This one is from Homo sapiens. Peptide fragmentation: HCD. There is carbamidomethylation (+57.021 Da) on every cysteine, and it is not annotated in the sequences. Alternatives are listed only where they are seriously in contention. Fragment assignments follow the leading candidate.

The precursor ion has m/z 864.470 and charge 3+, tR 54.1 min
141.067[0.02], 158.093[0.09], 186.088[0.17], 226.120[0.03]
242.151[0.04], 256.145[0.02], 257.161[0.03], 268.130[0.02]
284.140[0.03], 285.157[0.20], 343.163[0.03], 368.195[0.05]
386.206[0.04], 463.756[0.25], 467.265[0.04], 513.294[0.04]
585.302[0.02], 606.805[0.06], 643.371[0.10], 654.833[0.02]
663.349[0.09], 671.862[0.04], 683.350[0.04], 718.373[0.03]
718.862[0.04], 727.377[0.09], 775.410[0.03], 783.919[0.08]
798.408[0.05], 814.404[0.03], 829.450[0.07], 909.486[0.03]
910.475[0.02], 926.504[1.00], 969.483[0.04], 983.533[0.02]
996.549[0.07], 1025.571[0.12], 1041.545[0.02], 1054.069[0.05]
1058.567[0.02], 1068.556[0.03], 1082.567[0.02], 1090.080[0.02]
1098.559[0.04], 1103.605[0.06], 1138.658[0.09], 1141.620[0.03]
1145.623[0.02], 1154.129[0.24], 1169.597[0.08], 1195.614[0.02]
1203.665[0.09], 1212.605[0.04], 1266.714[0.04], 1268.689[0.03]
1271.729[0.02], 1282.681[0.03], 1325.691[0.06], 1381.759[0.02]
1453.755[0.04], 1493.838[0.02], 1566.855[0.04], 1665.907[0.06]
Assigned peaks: 643.37 (y5) | 829.45 (y6) | 926.50 (y7) | 463.76 (y7^2+) | 1025.57 (y8) | 513.29 (y8^2+) | 1138.66 (y9) | 1266.71 (y10) | 1493.84 (y12) | 996.55 (y16^2+) | 1054.07 (y17^2+) | 1103.61 (y18^2+) | 1154.13 (y19^2+) | 1203.67 (y20^2+) | 186.09 (b2) | 285.16 (b3) | 386.21 (b4) | 983.53 (b9) | 1098.56 (b10) | 1212.61 (b11) | 606.81 (b11^2+) | 1325.69 (b12) | 663.35 (b12^2+) | 1453.76 (b13) | 727.38 (b13^2+) | 783.92 (b14^2+) | 1665.91 (b15) | 909.49 (y7-NH3) | 1145.62 (y19-NH3^2+) | 268.13 (b3-NH3) | 368.20 (b4-H2O) | 467.27 (b5-H2O) | 654.83 (b12-NH3^2+) | 718.37 (b13-H2O^2+) | 718.86 (b13-NH3^2+) | 775.41 (b14-NH3^2+) | 158.09 (a2) | 257.16 (a3) | 242.15 (internal-LQ) | 256.15 (internal-PW-CO) | 284.14 (internal-PW) | 343.16 (internal-LDN) | 683.35 (internal-PWGWR)
Assignment: NAVTVDNRLDNLQLVPWGWRPK
Estimated confidence: 0.99
Chemical formula: C117H183N35O32 | Calculated mass: 2590.3768 Da | From protein: Zinc finger MYND domain-containing protein 19 (ZMYND19, Q96E35) | Species: Homo sapiens | Order taken from the database: N1-A2, N7-L9, G18-K22